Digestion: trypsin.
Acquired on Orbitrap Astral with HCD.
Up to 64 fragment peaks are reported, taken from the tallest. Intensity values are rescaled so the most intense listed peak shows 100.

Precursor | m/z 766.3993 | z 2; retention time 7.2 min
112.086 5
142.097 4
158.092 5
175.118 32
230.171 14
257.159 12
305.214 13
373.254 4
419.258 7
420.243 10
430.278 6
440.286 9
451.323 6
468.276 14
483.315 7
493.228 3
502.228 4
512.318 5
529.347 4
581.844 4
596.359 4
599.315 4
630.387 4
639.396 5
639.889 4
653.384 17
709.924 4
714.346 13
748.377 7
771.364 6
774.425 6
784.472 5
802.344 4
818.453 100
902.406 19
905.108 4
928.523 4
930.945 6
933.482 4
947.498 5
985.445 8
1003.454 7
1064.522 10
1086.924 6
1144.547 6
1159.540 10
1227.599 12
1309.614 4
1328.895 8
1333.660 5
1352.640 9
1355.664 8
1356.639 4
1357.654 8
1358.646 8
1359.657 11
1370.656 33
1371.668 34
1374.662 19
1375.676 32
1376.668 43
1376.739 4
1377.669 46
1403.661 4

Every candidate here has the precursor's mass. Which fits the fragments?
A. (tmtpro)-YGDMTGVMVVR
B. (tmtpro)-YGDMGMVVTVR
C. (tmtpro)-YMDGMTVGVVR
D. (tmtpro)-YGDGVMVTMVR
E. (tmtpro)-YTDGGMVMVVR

Which one? C, (tmtpro)-YMDGMTVGVVR.

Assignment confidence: 99%
Fragment annotation: imm. R-NH3 (112.086), y1-NH3 (158.092), y1 (175.118), y2-NH3 (257.159), whole tag (305.214), y3 (373.254), y4 (430.278), a1 (440.286), b1 (468.276), y5-NH3 (512.318), y5 (529.347), b2 (599.315), y6 (630.387), b3 (714.346), b4 (771.364), y8 (818.453), b5 (902.406), y9 (933.482), b6-H2O (985.445), b6 (1003.454), y10 (1064.522), b8 (1159.540)